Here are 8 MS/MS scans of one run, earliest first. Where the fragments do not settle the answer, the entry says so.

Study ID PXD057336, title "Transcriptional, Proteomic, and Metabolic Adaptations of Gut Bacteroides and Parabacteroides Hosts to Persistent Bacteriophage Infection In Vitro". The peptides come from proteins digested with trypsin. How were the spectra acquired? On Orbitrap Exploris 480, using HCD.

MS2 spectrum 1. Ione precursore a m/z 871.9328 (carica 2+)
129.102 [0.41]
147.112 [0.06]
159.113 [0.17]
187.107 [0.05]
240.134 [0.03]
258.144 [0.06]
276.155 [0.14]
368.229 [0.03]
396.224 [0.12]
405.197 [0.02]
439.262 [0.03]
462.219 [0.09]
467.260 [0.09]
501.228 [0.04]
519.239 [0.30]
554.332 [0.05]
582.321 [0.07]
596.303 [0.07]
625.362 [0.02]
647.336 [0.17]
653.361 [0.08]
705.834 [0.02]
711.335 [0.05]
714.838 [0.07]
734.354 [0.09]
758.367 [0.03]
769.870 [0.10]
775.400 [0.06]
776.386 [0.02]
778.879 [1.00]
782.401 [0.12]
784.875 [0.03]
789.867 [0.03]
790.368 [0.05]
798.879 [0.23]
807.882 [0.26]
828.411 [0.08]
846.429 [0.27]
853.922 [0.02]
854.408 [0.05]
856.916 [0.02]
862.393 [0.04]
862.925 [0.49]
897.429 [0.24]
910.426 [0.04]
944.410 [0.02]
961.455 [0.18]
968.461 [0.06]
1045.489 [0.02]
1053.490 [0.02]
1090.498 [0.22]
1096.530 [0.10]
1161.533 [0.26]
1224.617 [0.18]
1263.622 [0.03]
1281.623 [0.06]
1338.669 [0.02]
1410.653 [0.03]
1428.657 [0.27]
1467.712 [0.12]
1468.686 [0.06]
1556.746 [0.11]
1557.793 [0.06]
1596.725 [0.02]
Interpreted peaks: y1 +K = 147.112; y2 +E = 276.155; y3 +E = 405.197; y4 +G = 462.219; y5 +G = 519.239; y6 +K = 647.336; y7 +Q = 775.400; y8 +A = 846.429; y9 +D = 961.455; y10 +E = 1090.498; y11 +A = 1161.533; y14 +D[Dehydrated]GL = 1428.657; y14++ = 714.838; y15 +K = 1556.746; y15++ = 778.879; y16++ +V = 828.411; b2 +SV = 187.107; b6 = 582.321; b7 +A = 653.361; b8 +E = 782.401; b9 +D = 897.429; b10 +A = 968.461; b11 +Q = 1096.530; b12 +K = 1224.617; b14 +GG = 1338.669; b15 +E = 1467.712; b15++ = 734.354; b16++ +E = 798.879; y1-H2O = 129.102; y2-H2O = 258.144; y5-H2O = 501.228; y7-NH3 = 758.367; y14-H2O = 1410.653; y14-H2O++ = 705.834; y15-H2O++ = 769.870; b13-H2O = 1263.622; b16-H2O++ = 789.867; b16-NH3++ = 790.368; a2 = 159.113; a6 = 554.332; a7 = 625.362; precursor-H2O++ = 862.925; internal KD[Dehydrated]GL = 396.224
Rank 1: SVKD[Dehydrated]GLAEDAQKGGEEK
Match confidence: fairly high, 85%
Other possibilities: something unlisted (very low, 15%)

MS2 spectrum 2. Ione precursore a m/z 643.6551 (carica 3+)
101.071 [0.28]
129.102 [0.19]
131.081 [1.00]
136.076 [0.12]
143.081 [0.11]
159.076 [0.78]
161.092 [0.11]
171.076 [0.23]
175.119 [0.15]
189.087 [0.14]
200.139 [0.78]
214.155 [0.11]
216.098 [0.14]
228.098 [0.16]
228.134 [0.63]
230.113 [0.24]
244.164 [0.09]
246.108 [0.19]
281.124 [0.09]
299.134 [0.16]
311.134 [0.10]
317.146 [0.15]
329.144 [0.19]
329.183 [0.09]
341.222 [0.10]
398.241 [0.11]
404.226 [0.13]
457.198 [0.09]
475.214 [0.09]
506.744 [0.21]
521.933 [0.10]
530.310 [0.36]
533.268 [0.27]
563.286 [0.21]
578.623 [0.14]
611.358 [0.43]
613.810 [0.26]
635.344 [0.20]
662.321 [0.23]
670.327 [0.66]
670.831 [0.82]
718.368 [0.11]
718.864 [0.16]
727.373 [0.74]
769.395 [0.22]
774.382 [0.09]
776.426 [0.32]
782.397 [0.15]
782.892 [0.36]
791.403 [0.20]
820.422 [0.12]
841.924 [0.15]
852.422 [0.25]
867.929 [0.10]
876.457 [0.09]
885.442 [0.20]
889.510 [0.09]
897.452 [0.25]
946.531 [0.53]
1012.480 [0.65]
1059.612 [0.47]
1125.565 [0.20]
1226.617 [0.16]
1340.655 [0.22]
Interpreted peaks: y1 +R = 175.119; y3 +QT = 404.226; y4 +E = 533.268; y5 +H = 670.327; y6 +V = 769.395; y7 +Q = 897.452; y8 +D = 1012.480; y8++ = 506.744; y9 +I = 1125.565; y9++ = 563.286; y10 +T = 1226.617; y10++ = 613.810; y11 +N = 1340.655; y11++ = 670.831; y12++ +I = 727.373; y13++ +Q = 791.403; y14++ +T = 841.924; y15++ +S = 885.442; b2 +SA = 159.076; b3 +S = 246.108; b5 +TQ = 475.214; y11-NH3++ = 662.321; y12-H2O++ = 718.368; y12-NH3++ = 718.864; y13-H2O++ = 782.397; y13-NH3++ = 782.892; b3-H2O = 228.098; b4-H2O = 329.144; a2 = 131.081; internal ST-CO = 161.092; internal ST-H2O = 171.076; internal ST = 189.087; internal IN-CO = 200.139; internal NT = 216.098; internal IN = 228.134; internal TQ = 230.113; internal STQ-H2O = 299.134; internal STQ = 317.146; internal INT = 329.183; Q immonium = 101.071
Rank 1: SASTQINTIDQVHEQTR via the M+1 peak
Match confidence: high, 99%
Other possibilities: -

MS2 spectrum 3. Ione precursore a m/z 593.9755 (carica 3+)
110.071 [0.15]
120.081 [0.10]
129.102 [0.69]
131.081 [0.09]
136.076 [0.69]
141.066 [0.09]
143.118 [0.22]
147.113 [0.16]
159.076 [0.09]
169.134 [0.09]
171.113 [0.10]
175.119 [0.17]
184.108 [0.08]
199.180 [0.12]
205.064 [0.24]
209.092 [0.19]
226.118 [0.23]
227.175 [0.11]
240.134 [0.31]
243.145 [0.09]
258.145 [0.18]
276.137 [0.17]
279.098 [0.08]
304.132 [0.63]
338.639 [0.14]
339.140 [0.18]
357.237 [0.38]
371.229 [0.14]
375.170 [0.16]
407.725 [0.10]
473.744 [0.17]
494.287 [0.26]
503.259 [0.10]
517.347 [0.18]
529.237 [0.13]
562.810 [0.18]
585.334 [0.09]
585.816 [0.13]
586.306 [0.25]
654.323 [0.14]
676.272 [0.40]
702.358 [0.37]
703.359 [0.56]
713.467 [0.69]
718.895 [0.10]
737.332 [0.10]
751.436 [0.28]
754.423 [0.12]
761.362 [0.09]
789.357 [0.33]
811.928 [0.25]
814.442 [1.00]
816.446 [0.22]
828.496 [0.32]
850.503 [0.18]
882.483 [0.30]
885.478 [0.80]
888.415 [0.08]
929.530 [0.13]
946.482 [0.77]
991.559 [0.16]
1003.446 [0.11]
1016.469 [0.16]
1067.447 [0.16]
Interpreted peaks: y1 +R = 175.119; y4 +TIK = 517.347; y6 +PV = 713.467; y6++ = 357.237; y7 +D = 828.496; y8 +Y = 991.559; b5 = 529.237; b6 +M[Oxidation] = 676.272; b6++ = 338.639; b7 +I = 789.357; b9 +YD = 1067.447; y12-H2O++ = 703.359; b9-CH4SO = 1003.446; a7 = 761.362; Y immonium = 136.076
Rank 1: RAEN[Deamidated]GM[Oxidation]IYDPVTIKR
Match confidence: fairly high, 90%
Other possibilities: -

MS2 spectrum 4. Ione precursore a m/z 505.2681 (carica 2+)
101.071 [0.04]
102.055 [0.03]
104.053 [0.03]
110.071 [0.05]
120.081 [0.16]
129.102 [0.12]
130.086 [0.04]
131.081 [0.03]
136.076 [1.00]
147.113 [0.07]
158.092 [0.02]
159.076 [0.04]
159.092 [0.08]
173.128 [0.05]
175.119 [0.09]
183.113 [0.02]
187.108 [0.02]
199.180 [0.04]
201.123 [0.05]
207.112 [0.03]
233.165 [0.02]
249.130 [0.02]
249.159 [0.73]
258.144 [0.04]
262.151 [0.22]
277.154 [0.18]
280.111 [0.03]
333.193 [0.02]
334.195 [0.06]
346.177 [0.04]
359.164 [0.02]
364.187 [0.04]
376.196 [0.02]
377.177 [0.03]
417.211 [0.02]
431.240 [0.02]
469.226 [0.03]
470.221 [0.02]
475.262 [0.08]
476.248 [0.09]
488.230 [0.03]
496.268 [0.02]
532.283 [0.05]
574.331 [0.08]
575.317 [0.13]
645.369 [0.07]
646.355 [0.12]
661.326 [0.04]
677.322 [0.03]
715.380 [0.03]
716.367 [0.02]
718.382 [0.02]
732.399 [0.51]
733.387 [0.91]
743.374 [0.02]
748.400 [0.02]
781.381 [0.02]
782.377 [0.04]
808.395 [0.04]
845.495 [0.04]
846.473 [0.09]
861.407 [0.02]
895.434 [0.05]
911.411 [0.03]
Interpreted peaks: y1 +R = 175.119; y2 +S = 262.151; y3 +N[Deamidated] = 377.177; y4 +V = 476.248; y5 +V = 575.317; y6 +A = 646.355; y7 +S = 733.387; y8 +L = 846.473; b2 +YL = 277.154; b3 +S = 364.187; b7 = 748.400; y1-NH3 = 158.092; y3-H2O = 359.164; y7-H2O = 715.380; y7-NH3 = 716.367; b3-H2O = 346.177; b4-H2O = 417.211; a2 = 249.159; precursor-H2O++ = 496.268; internal SA-CO = 131.081; internal SA = 159.076; internal LS-CO = 173.128; internal LS-H2O = 183.113; internal LS = 201.123; internal SAV = 258.144; Y immonium = 136.076
Rank 1: YLSAVVN[Deamidated]SR
Match confidence: fairly high, 95%
Other possibilities: -

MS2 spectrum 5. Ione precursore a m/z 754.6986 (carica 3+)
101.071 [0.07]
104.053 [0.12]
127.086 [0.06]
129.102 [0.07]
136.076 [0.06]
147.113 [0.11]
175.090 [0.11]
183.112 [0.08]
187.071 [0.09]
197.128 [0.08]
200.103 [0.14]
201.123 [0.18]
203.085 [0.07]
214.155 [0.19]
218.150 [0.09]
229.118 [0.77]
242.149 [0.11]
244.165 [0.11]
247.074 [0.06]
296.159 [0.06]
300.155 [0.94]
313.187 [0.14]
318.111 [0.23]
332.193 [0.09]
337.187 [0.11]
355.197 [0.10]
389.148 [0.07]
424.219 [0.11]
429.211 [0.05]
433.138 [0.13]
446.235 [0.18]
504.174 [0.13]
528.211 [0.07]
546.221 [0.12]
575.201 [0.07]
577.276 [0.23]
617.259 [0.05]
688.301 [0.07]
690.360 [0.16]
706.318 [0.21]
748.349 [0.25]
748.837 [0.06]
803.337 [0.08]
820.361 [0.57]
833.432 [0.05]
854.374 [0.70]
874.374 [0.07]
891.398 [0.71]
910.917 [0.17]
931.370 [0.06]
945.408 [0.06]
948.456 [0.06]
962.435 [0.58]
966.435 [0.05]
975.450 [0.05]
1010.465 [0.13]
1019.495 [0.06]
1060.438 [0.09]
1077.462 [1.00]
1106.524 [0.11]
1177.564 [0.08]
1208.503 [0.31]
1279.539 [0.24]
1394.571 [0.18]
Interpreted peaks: y6 = 833.432; y7 +D = 948.456; y8 +A = 1019.495; y9 +S = 1106.524; y10 +A = 1177.564; y15++ = 854.374; y16++ +L = 910.917; y18++ +AQ = 1010.465; b2 +QL = 242.149; b3 +A = 313.187; y17-NH3++ = 966.435; b3-NH3 = 296.159; b4-NH3 = 424.219; a1 = 101.071; a2 = 214.155; internal DC[Carbamidomethyl]L = 389.148
Rank 1: QLAQLPDSC[Carbamidomethyl]AASADC[Carbamidomethyl]LEKQR via the M+1 peak
Match confidence: high, 99%
Other possibilities: -

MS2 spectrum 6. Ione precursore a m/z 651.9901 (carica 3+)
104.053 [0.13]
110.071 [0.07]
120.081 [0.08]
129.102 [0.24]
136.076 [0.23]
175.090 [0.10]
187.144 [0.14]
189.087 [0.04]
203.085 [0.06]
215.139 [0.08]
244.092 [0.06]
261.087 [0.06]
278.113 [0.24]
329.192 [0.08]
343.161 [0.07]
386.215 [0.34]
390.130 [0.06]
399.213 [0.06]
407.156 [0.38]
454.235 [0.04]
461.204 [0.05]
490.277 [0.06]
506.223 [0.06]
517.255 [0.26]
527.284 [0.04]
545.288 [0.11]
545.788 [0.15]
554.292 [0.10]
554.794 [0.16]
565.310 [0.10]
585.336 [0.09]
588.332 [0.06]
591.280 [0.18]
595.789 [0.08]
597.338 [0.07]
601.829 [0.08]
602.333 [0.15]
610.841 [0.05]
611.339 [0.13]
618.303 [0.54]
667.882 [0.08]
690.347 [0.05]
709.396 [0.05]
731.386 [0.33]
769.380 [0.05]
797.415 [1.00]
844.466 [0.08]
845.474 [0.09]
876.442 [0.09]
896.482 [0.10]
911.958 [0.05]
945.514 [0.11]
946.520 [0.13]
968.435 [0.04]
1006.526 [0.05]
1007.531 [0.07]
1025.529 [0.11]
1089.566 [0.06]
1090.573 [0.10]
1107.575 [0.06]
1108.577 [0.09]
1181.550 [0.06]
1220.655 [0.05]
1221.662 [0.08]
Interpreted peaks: y11 = 1181.550; y11++ = 591.280; y14++ +DKL = 769.380; y16++ +TI = 876.442; y17++ +A = 911.958; b2 +MA = 203.085; y1-H2O = 129.102; b4-H2O = 399.213; a2 = 175.090; M immonium = 104.053; Y immonium = 136.076
Rank 1: MATIDKLTND[Dehydrated]GTYSNLSK
Match confidence: very low, 10%
Other possibilities: MATIDKLTNDGT[Dehydrated]YSNLSK (very low, 5%); MATIDKLT[Dehydrated]NDGTYSNLSK (very low, 5%); MATIDKLTNDGTYSNLS[Dehydrated]K (very low, 5%); something unlisted (medium, 75%)

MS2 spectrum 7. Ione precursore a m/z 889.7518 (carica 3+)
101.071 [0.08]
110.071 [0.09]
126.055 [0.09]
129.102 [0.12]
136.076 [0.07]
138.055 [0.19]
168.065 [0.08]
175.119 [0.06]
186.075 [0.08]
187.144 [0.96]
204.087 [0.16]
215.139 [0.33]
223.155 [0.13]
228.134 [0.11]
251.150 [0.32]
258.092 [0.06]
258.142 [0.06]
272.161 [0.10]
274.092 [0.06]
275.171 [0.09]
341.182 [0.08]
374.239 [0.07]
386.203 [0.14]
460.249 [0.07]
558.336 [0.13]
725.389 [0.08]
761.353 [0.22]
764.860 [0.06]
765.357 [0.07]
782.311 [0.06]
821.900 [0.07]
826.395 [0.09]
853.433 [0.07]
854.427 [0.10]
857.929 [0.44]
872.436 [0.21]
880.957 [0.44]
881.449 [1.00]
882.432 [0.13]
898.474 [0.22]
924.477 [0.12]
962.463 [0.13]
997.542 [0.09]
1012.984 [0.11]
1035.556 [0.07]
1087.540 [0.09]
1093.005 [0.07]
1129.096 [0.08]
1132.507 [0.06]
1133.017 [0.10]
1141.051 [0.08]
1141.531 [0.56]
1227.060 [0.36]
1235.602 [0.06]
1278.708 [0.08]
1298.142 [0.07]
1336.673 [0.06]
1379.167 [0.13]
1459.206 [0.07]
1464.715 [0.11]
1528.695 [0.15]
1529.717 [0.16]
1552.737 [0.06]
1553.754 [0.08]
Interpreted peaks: y2 +QK = 275.171; y3 +V = 374.239; y6 +STY = 725.389; y7 +Q[Deamidated] = 854.427; y10 +FYA = 1235.602; y12 +KT = 1464.715; y17++ = 962.463; y18++ +T = 1012.984; y19++ +C[Carbamidomethyl] = 1093.005; y20++ +P = 1141.531; y22++ +GN = 1227.060; b2 +TI = 215.139; b3 +G = 272.161; b4 +N = 386.203; y1-H2O = 129.102; y2-NH3 = 258.142; y20-H2O++ = 1132.507; y20-NH3++ = 1133.017; a2 = 187.144; Q immonium = 101.071; Y immonium = 136.076
Rank 1: TIGNPC[Carbamidomethyl]TGTDADKTFYAQ[Deamidated]STYVQK
Match confidence: medium, 65%
Other possibilities: TIGNPC[Carbamidomethyl]TGTDADKTFYAQSTYVQK via the M+1 peak (very low, 25%)

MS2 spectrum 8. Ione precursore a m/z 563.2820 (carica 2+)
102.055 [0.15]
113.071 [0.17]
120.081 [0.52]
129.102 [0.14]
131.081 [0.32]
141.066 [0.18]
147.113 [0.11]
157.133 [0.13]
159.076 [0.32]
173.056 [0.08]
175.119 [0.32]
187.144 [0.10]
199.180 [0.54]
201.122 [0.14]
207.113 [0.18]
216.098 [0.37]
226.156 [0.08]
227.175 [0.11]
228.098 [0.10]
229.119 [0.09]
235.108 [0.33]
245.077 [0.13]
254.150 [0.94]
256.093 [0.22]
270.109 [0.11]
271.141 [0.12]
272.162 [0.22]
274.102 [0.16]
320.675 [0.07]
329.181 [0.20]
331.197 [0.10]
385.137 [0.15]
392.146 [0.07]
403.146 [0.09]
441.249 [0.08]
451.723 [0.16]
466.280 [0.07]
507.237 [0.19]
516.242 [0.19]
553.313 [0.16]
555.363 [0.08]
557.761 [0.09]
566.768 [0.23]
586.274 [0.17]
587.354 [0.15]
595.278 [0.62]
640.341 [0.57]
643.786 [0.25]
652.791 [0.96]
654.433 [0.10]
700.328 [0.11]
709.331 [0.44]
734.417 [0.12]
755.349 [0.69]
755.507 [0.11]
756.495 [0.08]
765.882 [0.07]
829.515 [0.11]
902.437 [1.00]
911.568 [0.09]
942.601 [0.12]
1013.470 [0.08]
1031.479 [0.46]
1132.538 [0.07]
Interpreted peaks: y1 +K = 147.113; y3 +PS = 331.197; y6 +GKA = 587.354; y7 +F = 734.417; y8++ +F = 441.249; b2 +ED = 245.077; b3 +F = 392.146; y1-H2O = 129.102; a1 = 102.055; F immonium = 120.081
Rank 1: EDFFGKAPSK
Match confidence: low, 60%
Other possibilities: something unlisted (low, 40%)